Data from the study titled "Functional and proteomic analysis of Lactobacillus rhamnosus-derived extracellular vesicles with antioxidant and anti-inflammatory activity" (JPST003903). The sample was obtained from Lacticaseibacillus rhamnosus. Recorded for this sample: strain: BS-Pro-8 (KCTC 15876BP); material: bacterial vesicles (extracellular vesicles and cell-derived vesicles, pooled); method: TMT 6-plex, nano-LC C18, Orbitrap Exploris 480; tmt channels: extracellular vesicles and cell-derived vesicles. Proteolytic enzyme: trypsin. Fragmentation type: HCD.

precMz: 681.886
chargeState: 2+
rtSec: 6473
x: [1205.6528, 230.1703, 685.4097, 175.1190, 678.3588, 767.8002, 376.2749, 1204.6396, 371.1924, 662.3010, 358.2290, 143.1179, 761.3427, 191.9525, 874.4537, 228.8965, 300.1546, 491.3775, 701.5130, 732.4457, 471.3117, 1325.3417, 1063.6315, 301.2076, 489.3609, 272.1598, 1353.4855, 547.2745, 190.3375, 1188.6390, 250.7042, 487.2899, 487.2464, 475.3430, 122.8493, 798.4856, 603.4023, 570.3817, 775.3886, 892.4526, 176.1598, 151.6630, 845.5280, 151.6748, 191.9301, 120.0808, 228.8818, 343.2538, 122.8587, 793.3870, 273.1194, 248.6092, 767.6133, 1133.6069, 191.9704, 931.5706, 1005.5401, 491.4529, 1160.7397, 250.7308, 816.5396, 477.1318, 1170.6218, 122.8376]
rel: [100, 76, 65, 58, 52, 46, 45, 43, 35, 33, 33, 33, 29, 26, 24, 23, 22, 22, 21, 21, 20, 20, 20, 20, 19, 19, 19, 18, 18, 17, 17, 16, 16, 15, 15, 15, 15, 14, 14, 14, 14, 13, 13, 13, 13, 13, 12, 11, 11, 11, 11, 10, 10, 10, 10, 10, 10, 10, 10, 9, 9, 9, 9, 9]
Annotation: 175.1190 [y1] | 678.3588 [y5] | 793.3870 [y6] | 892.4526 [y7] | 1005.5401 [y8] | 358.2290 [b1] | 471.3117 [b2] | 570.3817 [b3] | 685.4097 [b4] | 798.4856 [b5] | 1188.6390 [b8] | 273.1194 [y2-NH3] | 874.4537 [y7-H2O] | 1170.6218 [b8-H2O] | 120.0808 [Imm-F] | 230.1703 [cleaved tag]
Best candidate: [+229.1629]-QLVDIQFDR [99%]
Molecular formula: C58[13C]4H100N15[15N]O18 | Calculated monoisotopic mass: 1361.7506 Da | Measured neutral mass: 1361.757 Da | Residues the ladder does not order: Q6-D8